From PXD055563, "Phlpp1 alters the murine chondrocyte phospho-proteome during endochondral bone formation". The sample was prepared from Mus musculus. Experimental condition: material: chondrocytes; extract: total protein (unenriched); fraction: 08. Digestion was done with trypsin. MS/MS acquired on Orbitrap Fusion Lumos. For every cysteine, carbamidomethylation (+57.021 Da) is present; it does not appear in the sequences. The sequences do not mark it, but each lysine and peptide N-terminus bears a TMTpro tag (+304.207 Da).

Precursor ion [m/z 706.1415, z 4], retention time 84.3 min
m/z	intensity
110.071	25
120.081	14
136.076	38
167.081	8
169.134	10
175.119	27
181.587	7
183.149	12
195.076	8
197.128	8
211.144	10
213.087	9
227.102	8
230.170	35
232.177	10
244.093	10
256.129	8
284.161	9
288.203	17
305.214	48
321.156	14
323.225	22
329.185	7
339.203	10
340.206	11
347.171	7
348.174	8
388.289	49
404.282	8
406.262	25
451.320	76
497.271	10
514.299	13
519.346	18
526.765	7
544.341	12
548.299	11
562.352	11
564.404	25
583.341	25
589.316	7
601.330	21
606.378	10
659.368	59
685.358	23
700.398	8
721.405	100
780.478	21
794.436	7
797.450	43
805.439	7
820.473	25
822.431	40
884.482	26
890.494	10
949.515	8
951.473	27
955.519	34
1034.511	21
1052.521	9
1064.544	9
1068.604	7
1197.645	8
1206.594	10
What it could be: {"TLSDVEDQKELASPVSPELR": 0.99}
PTMs: only the fixed ones
Calculated monoisotopic mass: 2820.5366 Da
Source protein: E3 ubiquitin-protein ligase UBR4 (Ubr4, A2AN08)
Observed mass: 2820.537 Da
Order not fixed by the main ion series: Q8-K9, P17-E18
Labelled peaks: 175.119 y(1) | 256.129 int ASP | 284.161 int SPV | 288.203 y(2) | 305.214 cleaved tag | 406.262 b(1) | 497.271 y(4)-NH3 | 514.299 y(4) | 519.346 b(2) | 601.330 y(5) | 606.378 b(3) | 700.398 y(6) | 721.405 b(4) | 797.450 y(7) | 805.439 int EDQK | 820.473 b(5) | 884.482 y(8) | 949.515 b(6) | 955.519 y(9) | 1064.544 b(7) | 1068.604 y(10) | 1197.645 y(11)